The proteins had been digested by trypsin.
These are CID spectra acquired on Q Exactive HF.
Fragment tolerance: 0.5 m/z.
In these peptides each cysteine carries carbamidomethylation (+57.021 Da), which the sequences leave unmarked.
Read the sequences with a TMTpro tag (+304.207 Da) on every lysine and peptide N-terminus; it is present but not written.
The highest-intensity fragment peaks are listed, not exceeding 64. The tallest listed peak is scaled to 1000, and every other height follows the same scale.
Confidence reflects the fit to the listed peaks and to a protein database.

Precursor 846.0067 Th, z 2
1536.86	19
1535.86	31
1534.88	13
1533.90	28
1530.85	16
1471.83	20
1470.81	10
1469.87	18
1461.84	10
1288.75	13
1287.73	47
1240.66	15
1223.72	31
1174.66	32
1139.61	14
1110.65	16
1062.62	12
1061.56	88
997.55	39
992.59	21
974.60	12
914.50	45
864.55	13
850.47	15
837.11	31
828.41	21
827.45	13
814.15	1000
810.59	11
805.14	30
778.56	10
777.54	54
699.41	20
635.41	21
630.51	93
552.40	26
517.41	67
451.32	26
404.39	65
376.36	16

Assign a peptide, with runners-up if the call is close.
VLIFSQM[+15.9949]TK
Confidence: 0.99

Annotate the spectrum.
404.39 -> b1, 451.32 -> y1, 517.41 -> b2, 552.40 -> y2, 630.51 -> b3, 635.41 -> y8-18^2, 699.41 -> y3, 777.54 -> b4, 778.56 -> b4 13C, 837.11 -> precursor-18^2, 864.55 -> b5, 914.50 -> y5, 974.60 -> b6-18, 992.59 -> b6, 1061.56 -> y6, 1062.62 -> y6 13C, 1139.61 -> b7, 1174.66 -> y7, 1223.72 -> b8-17, 1240.66 -> b8, 1287.73 -> y8, 1288.75 -> y8 13C

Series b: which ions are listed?
b1, b2, b3, b4, b5, b6, b7 and b8.

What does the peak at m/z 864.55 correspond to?
Ion: b5. m/z: 864.55. Corresponds to the first 5 residues (VLIFS), charge 1+.

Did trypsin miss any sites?
It has none.

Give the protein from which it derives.
Chromodomain-helicase-DNA-binding protein 5 (CHD5, Q8TDI0), residues 1043 to 1051; number of other genes with the same peptide: 2.